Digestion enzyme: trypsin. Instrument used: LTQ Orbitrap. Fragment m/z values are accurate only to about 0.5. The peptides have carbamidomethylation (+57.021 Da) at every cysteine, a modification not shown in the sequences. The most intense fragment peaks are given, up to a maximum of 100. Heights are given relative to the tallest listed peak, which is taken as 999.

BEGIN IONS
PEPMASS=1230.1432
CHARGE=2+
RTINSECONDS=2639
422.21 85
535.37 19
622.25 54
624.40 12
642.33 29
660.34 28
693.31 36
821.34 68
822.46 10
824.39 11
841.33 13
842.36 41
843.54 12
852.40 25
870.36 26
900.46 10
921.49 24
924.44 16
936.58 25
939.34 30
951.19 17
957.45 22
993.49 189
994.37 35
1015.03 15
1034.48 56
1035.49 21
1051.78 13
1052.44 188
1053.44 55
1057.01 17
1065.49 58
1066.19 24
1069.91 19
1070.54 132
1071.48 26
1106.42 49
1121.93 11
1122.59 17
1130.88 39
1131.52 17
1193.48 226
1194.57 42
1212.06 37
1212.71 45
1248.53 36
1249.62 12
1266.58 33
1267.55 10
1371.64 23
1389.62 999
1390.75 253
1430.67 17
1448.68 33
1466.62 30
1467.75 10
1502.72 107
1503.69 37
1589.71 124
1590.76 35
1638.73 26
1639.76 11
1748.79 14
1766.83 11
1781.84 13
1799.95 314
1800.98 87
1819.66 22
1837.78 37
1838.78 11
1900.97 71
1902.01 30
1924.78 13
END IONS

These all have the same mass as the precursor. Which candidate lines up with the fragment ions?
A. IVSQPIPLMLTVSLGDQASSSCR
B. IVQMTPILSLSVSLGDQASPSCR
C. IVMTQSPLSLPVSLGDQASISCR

IVMTQSPLSLPVSLGDQASISCR (C).

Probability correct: 0.99
Annotated peaks: 422.21 y(3); 622.25 y(5); 642.33 b(6)-H2O; 660.34 b(6); 693.31 y(6); 821.34 y(7); 822.46 y(7) 13C; 842.36 a(8); 852.40 b(8)-H2O; 870.36 b(8); 939.34 b(9)-H2O; 957.45 b(9); 993.49 y(9); 994.37 y(9) 13C; 1052.44 b(10)-H2O; 1070.54 b(10); 1071.48 b(10) 13C; 1106.42 y(10); 1193.48 y(11); 1194.57 y(11) 13C; 1248.53 b(12)-H2O; 1266.58 b(12); 1267.55 b(12) 13C; 1371.64 y(13)-H2O; 1389.62 y(13); 1390.75 y(13) 13C; 1448.68 b(14)-H2O; 1502.72 y(14); 1503.69 y(14) 13C; 1589.71 y(15); 1590.76 y(15) 13C; 1638.73 b(16); 1639.76 b(16) 13C; 1781.84 y(17)-H2O; 1799.95 y(17); 1800.98 y(17) 13C; 1837.78 b(18); 1838.78 b(18) 13C